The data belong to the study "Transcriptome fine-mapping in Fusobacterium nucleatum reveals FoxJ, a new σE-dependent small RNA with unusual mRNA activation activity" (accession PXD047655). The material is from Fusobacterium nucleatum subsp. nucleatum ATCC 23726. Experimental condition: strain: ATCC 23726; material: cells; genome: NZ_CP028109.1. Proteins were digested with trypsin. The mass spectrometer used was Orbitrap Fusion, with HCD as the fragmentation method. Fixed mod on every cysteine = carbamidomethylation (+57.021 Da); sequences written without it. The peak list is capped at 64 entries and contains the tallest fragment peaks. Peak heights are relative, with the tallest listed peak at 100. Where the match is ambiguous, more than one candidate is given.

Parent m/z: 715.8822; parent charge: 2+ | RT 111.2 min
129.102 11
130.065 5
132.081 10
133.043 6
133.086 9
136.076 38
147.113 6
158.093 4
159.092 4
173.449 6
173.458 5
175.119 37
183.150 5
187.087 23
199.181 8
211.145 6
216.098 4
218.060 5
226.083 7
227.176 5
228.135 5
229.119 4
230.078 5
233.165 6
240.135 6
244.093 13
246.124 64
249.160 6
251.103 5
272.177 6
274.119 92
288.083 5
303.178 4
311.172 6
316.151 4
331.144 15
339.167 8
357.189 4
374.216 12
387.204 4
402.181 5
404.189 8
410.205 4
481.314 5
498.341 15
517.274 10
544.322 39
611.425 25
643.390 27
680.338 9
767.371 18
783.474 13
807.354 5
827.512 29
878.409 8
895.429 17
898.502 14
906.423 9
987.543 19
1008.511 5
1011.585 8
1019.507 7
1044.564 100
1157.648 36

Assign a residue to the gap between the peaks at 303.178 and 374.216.
A difference of 71.038 is observed; it matches alanine (A), residue mass 71.037.

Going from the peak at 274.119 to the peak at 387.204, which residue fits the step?
The peaks are 113.085 apart, matching leucine or isoleucine (L/I) with residue mass 113.084.

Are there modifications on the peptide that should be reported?
The answer is no.

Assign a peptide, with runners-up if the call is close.
SWIGCIAVGIAQR, 99%

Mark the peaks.
mz,ion
133.043,C(cam) immonium
158.093,y1-NH3
159.092,W immonium
175.119,y1
218.060,internal-GC
228.135,internal-AVG
246.124,a2
274.119,b2
303.178,y2
331.144,internal-IGC
357.189,y3-NH3
374.216,y3
387.204,b3
402.181,internal-GCIA
544.322,y5
643.390,y6
827.512,y8
987.543,y9
1044.564,y10
1157.648,y11

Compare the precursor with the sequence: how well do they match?
Calculated m/z 715.8823 implies an error of -0.1 ppm.

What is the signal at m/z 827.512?
m/z: 827.512 | Ion: y8 | Description: the last 8 residues (IAVGIAQR), charge 1+

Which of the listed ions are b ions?
b2 and b3.

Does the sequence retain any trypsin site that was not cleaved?
No missed cleavages.